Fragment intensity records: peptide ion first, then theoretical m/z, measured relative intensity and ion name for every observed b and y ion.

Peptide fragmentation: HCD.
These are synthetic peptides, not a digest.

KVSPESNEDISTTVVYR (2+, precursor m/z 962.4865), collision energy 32
175.12 ... 24 y1+
228.17 ... 22 b2+
315.20 ... 62 b3+
338.18 ... 27 y2+
437.25 ... 34 y3+
536.32 ... 6 y4+
541.30 ... 7 b5+
628.33 ... 4 b6+
637.37 ... 5 y5+
738.41 ... 30 y6+
805.39 ... 97 y14++
825.45 ... 100 y7+
848.90 ... 86 y15++
871.42 ... 8 b8+
898.44 ... 6 y16++
938.53 ... 91 y8+
986.44 ... 24 b9+
1053.56 ... 65 y9+
1099.53 ... 7 b10+
1182.60 ... 34 y10+
1296.64 ... 35 y11+
1383.68 ... 59 y12+
1512.72 ... 12 y13+
1609.77 ... 71 y14+
1696.80 ... 21 y15+

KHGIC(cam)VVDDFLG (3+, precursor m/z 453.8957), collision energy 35
189.12 ... 50 y2+
266.16 ... 24 b2+
298.65 ... 15 b5++
323.18 ... 7 b3+
348.19 ... 62 b6++
397.72 ... 33 b7++
436.27 ... 21 b4+
455.23 ... 40 b8++
512.75 ... 100 b9++
586.28 ... 4 b10++
596.30 ... 23 b5+
695.37 ... 62 b6+
794.43 ... 16 b7+
909.46 ... 13 b8+
1024.49 ... 84 b9+

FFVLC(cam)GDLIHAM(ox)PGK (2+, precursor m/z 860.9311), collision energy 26
147.11 ... 15 y1+
295.14 ... 100 b2+
301.19 ... 85 y3+
394.21 ... 93 b3+
448.22 ... 14 y4+
507.30 ... 15 b4+
519.26 ... 24 y5+
607.79 ... 17 y11++
656.32 ... 37 y6+
664.33 ... 48 y12++
713.86 ... 49 y13++
769.40 ... 8 y7+
882.49 ... 11 y8+
952.46 ... 18 b8+
1054.54 ... 62 y10+
1202.60 ... 7 b10+
1214.57 ... 82 y11+
1273.64 ... 6 b11+
1327.65 ... 44 y12+
1420.68 ... 24 b12+
1426.72 ... 16 y13+

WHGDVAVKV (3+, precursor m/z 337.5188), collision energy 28
118.09 ... 44 y1+
173.13 ... 10 y3++
246.18 ... 100 y2+
324.15 ... 49 b2+
345.25 ... 55 y3+
416.29 ... 46 y4+
496.19 ... 67 b4+
595.26 ... 28 b5+

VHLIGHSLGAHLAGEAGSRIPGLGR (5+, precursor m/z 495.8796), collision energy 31
175.12 ... 7 y1+
237.13 ... 34 b2+
250.15 ... 3 y5++
306.70 ... 1 y6++
329.19 ... 7 b10+++
329.20 ... 7 b6++
350.22 ... 9 b3+
372.71 ... 3 b7++
374.88 ... 10 b11+++
402.25 ... 3 y4+
412.57 ... 3 b12+++
428.26 ... 1 y8++
436.25 ... 4 b13+++
455.26 ... 2 b14+++
456.77 ... 10 y9++
457.76 ... 6 b9++
492.29 ... 33 y10++
493.28 ... 13 b10++
497.61 ... 6 y15+++
498.27 ... 12 b15+++
499.30 ... 15 y5+
520.32 ... 5 b5+
521.29 ... 2 y16+++
540.30 ... 11 y17+++
540.96 ... 3 b17+++
556.81 ... 11 y11++
561.81 ... 18 b11++
577.99 ... 8 y18+++
585.32 ... 83 y12++
607.00 ... 20 y19+++
618.35 ... 2 b12++
620.84 ... 100 y13++
652.69 ... 4 y20+++
671.70 ... 11 y21+++
677.38 ... 25 y14++
709.39 ... 4 y22+++
745.91 ... 5 y15++
746.90 ... 3 b15++
747.09 ... 2 y23+++
781.43 ... 2 y16++
809.94 ... 6 y17++
810.93 ... 4 b17++
866.48 ... 3 y18++
910.00 ... 5 y19++
985.56 ... 7 b10+

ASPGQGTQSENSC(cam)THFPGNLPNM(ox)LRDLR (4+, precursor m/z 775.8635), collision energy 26
159.08 ... 8 b2+
175.12 ... 12 y1+
288.20 ... 100 y2+
313.15 ... 6 b4+
441.21 ... 8 b5+
515.78 ... 8 y8++
565.96 ... 5 y14+++
706.38 ... 76 y12++
720.01 ... 10 y18+++
727.34 ... 15 b8+
779.91 ... 23 y13++
792.04 ... 19 y20+++
834.73 ... 14 y21+++
848.44 ... 11 y14++
868.41 ... 13 y22+++
887.41 ... 38 y23+++
949.11 ... 16 y25+++
981.46 ... 21 y26+++
1010.47 ... 9 y27+++

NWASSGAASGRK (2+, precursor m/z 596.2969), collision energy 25
147.11 ... 4 y1+
301.13 ... 72 b2+
360.24 ... 5 y3+
372.17 ... 43 b3+
410.72 ... 3 y9++
446.24 ... 20 y10++
447.27 ... 7 y4+
459.20 ... 10 b4+
518.30 ... 10 y5+
523.24 ... 3 b11++
539.28 ... 22 y11++
546.23 ... 2 b5+
589.34 ... 9 y6+
603.25 ... 2 b6+
646.36 ... 26 y7+
674.29 ... 3 b7+
733.40 ... 29 y8+
745.33 ... 2 b8+
820.43 ... 68 y9+
832.36 ... 1 b9+
891.46 ... 100 y10+
1045.48 ... 2 b11+

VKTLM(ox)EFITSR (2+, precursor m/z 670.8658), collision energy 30
175.12 ... 9 y1+
228.17 ... 41 b2+
262.15 ... 4 y2+
329.22 ... 14 b3+
363.20 ... 14 y3+
442.30 ... 5 b4+
450.22 ... 2 y7++
476.28 ... 9 y4+
506.76 ... 2 y8++
557.28 ... 5 y9++
589.34 ... 15 b5+
621.33 ... 62 y10++
623.35 ... 16 y5+
718.38 ... 1 b6+
752.39 ... 24 y6+
865.45 ... 2 b7+
899.43 ... 35 y7+
978.53 ... 6 b8+
1012.51 ... 32 y8+
1113.56 ... 100 y9+